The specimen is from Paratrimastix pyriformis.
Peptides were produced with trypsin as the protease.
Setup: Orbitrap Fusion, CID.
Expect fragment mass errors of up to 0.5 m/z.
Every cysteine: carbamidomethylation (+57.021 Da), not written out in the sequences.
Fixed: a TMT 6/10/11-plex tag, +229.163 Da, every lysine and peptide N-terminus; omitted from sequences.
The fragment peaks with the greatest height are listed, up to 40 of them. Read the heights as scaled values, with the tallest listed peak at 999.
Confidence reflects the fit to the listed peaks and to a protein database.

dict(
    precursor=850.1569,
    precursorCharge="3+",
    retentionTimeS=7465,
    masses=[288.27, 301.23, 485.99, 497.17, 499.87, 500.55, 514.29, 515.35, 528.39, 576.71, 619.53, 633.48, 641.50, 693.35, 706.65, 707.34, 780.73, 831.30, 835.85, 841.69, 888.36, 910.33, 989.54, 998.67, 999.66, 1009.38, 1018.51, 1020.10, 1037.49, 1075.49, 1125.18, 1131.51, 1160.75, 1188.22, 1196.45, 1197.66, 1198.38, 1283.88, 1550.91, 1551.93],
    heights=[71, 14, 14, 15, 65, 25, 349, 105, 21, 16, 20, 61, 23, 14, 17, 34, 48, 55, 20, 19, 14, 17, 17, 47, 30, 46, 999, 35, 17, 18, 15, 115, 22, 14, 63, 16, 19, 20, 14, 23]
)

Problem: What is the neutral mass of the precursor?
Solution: 2547.449 Da, where the mass equals 3 times (m/z − 1.00728).

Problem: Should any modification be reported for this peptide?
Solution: No.

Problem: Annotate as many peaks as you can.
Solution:
m/z 288.27: y2 +LR
m/z 514.29: y4 +PE
m/z 989.54: y9
m/z 1283.88: y11 +FF
m/z 1550.91: y14 +PGL
m/z 301.23: b1 +A
m/z 528.39: b3 +VQ
m/z 641.50: b4 +I
m/z 998.67: b5 +K
m/z 499.87: b5(2+)
m/z 707.34: b9(2+)
m/z 780.73: b10(2+) +F
m/z 1018.51: b15(2+)
m/z 1131.51: b17(2+) +PE
m/z 1009.38: b15-18(2+)
m/z 515.35: y4 iso1
m/z 999.66: b5 iso1

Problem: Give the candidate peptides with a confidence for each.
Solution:
* AVQIKPGLFFTGTTDPELR	0.99